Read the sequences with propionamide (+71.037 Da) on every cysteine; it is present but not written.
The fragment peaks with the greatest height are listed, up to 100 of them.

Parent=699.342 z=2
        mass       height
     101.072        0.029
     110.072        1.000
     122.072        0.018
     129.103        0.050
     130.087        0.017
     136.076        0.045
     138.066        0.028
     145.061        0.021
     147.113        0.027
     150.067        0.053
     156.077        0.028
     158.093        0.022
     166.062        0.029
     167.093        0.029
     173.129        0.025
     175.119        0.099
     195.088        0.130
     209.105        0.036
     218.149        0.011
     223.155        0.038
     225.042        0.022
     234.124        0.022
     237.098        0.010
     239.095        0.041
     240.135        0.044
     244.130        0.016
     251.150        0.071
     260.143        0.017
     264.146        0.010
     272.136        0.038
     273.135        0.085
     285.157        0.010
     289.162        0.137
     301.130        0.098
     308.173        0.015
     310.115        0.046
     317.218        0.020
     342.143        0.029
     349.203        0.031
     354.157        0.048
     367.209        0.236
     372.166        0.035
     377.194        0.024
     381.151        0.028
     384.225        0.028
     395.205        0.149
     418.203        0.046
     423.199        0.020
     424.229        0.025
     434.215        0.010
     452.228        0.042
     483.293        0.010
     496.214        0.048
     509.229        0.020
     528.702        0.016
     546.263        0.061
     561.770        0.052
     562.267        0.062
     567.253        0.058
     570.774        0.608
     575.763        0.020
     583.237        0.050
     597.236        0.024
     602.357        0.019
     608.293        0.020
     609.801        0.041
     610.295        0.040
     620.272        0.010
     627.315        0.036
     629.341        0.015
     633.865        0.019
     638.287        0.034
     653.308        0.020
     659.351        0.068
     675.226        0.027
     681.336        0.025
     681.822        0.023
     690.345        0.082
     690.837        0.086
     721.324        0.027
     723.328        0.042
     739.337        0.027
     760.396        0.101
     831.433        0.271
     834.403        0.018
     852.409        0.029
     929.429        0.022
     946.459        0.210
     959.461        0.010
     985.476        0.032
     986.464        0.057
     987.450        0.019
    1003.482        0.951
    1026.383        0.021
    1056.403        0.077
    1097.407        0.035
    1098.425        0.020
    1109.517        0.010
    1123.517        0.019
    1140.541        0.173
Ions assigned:
y(1) +R: 175.119
y(2) +N: 289.162
y(3) +E: 418.203
y(4) +Q: 546.263
y(5) +L: 659.351
y(6) +T: 760.396
y(7) +A: 831.433
y(8) +D: 946.459
y(9) +G: 1003.482
y(10) +H: 1140.541
y(10)++: 570.774
y(11)++ +L: 627.315
b(2) +GS: 145.061
b(4) +LH: 395.205
b(5) +G: 452.228
b(6) +D: 567.253
b(7) +A: 638.287
b(8) +T: 739.337
b(11) +LQE: 1109.517
y(1)-NH3: 158.093
y(2)-NH3: 272.136
y(8)-NH3: 929.429
y(9)-H2O: 985.476
y(9)-NH3: 986.464
y(10)-NH3: 1123.517
y(10)-H2O++: 561.770
b(3)-H2O: 240.135
b(4)-H2O: 377.194
b(5)-H2O: 434.215
b(8)-H2O: 721.324
b(9)-H2O: 834.403
a(4): 367.209
a(5): 424.229
a(7): 610.295
internal HG-CO: 167.093
internal HG: 195.088
internal LH-CO: 223.155
internal LH: 251.150
internal LHG: 308.173
internal HGD: 310.115
internal HGDA: 381.151
internal LHGD: 423.199
imm. Q: 101.072
imm. H: 110.072
y(10)-H2O++ isotope: 562.267
Interpretation: GSLHGDATLQENR (prob. 0.50); GSLHGDATIQENR (prob. 0.50)
Neutral mass: 1396.669 Da

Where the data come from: The protease used was trypsin. Measurements were performed with Q Exactive as the instrument.